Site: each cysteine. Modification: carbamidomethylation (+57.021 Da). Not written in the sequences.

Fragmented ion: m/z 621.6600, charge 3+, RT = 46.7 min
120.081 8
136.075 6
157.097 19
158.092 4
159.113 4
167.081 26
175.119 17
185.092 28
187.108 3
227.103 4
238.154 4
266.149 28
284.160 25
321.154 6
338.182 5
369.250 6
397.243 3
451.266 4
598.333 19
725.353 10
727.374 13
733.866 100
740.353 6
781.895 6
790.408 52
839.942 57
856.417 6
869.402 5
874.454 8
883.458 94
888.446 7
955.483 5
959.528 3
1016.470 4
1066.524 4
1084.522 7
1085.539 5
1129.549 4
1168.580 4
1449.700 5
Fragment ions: 175.119 = y1, 338.182 = y2, 451.266 = y3, 598.333 = y4, 727.374 = y5, 856.417 = y6, 955.483 = y7, 1084.522 = y8, 733.866 = y11²⁺, 790.408 = y12²⁺, 839.942 = y13²⁺, 883.458 = y14²⁺, 185.092 = b2, 284.160 = b3, 397.243 = b4, 158.092 = y1-NH3, 321.154 = y2-NH3, 1066.524 = y8-H2O, 1449.700 = y11-NH3, 725.353 = y11-NH3²⁺, 781.895 = y12-NH3²⁺, 874.454 = y14-H2O²⁺, 167.081 = b2-H2O, 266.149 = b3-H2O, 157.097 = a2, 369.250 = a4, 159.113 = internal-SV-CO, 187.108 = internal-SV, 227.103 = internal-PE, 740.353 = internal-PEREVE, 120.081 = imm. F, 136.075 = imm. Y
Top candidate: PSVLPEREVEEFLYR
Reliability: high
Other candidates: none close
Mods: none
Calculated mass: 1861.9574 Da
Share of listed intensity explained: 94%
Bonds covered: 12 of 14
Species: Homo sapiens
Neutral mass: 1861.958 Da
Order taken from the database: P5-R7

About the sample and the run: The specimen is from Homo sapiens. The fragments were produced by HCD.